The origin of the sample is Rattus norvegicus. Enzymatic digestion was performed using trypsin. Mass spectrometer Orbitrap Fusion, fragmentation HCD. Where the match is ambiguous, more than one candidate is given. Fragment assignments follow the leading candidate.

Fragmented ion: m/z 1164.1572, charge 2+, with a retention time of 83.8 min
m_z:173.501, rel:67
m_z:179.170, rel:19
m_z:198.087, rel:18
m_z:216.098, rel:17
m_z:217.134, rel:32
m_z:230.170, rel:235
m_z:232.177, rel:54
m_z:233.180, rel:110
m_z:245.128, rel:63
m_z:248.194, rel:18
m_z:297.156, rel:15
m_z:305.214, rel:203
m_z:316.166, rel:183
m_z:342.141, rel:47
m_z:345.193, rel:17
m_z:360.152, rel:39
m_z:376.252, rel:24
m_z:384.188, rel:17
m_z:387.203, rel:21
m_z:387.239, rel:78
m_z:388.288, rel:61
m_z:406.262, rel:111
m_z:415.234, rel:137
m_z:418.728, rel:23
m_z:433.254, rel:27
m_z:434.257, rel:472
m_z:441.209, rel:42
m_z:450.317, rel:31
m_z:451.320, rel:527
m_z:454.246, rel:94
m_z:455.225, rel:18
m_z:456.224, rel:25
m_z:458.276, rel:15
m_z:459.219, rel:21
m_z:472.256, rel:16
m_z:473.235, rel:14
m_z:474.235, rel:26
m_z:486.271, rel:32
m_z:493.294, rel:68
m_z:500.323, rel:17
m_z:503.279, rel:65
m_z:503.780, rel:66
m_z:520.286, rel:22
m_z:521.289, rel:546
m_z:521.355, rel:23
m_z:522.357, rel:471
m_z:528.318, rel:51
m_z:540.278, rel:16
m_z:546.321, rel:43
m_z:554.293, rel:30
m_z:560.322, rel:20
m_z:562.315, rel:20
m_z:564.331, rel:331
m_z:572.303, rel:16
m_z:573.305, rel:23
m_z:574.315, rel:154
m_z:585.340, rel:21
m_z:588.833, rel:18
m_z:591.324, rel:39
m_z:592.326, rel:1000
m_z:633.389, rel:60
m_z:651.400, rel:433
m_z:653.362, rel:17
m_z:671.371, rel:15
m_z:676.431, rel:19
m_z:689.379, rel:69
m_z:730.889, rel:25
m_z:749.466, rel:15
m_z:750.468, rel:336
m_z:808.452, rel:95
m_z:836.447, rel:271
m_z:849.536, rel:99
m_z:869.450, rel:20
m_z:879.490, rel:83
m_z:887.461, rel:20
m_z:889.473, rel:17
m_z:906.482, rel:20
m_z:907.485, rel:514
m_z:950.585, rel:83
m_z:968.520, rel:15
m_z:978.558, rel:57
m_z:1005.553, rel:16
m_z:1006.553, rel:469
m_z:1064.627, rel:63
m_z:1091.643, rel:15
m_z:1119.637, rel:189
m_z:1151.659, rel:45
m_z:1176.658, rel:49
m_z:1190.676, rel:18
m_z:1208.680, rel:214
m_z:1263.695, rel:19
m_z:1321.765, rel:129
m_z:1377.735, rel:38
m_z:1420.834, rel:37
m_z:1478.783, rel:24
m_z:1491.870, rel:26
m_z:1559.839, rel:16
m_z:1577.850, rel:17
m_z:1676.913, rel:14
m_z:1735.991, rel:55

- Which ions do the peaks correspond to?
  451.320,y1
522.357,y2
651.400,y3
750.468,y4
849.536,y5
950.585,y6
1064.627,y7
1151.659,y8
1208.680,y9
1321.765,y10
1420.834,y11
1491.870,y12
1735.991,y14
434.257,b1
521.289,b2
592.326,b3
689.379,b4
836.447,b5
907.485,b6
1006.553,b7
1119.637,b8
1176.658,b9
1263.695,b10
1377.735,b11
1478.783,b12
1577.850,b13
1676.913,b14
633.389,y3-H2O
1190.676,y9-H2O
503.279,b2-H2O
574.315,b3-H2O
671.371,b4-H2O
889.473,b6-H2O
1559.839,b13-H2O
406.262,a1
493.294,a2
564.331,a3
808.452,a5
879.490,a6
978.558,a7
1091.643,a8
198.087,int(NT-H2O)
216.098,int(NT)
217.134,int(PF-CO)
245.128,int(PF)
316.166,int(APF)
360.152,int(GSNT)
387.203,int(APFA)
415.234,int(PFAV)
528.318,int(PFAVI)
585.340,int(PFAVIG)
305.214,cleaved tag

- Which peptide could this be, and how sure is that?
  (tmtpro)-ESAPFAVIGSNTVVEAK(tmtpro)
Match confidence: 0.99
Not ruled out: -

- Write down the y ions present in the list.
  y1, y2, y3, y4, y5, y6, y7, y8, y9, y10, y11, y12 and y14.

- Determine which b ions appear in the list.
  b1, b2, b3, b4, b5, b6, b7, b8, b9, b10, b11, b12, b13 and b14.

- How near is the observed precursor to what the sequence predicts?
  Computed m/z 1164.1588, giving -1.3 ppm error.